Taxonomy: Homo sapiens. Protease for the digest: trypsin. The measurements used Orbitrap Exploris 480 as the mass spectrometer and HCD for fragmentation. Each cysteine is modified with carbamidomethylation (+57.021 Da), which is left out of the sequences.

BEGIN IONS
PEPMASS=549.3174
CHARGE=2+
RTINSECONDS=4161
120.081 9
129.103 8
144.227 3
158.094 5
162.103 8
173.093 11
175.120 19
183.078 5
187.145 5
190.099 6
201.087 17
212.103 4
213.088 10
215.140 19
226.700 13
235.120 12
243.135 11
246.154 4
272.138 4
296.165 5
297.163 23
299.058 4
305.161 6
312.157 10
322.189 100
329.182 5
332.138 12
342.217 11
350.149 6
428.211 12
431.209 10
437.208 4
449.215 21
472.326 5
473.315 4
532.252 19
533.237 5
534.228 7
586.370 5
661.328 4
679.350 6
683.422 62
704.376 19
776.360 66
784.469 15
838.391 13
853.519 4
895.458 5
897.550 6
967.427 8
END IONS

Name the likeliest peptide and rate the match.
EALTPNLLAR (almost certain, 99%)

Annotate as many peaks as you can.
y1 = 175.120; y2 = 246.154; y4 = 472.326; y5 = 586.370; y6 = 683.422; y6++ = 342.217; y7 = 784.469; y8 = 897.550; b2 = 201.087; y1-NH3 = 158.094; b2-H2O = 183.078; b3-H2O = 296.165; a2 = 173.093

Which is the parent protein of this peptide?
RNA cytidine acetyltransferase (NAT10, Q9H0A0), residues 127 to 136.

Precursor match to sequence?
Theoretical m/z = 549.3193, thus error = -3.5 ppm.

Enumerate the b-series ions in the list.
b2.

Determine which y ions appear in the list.
y1, y2, y4, y5, y6, y7 and y8.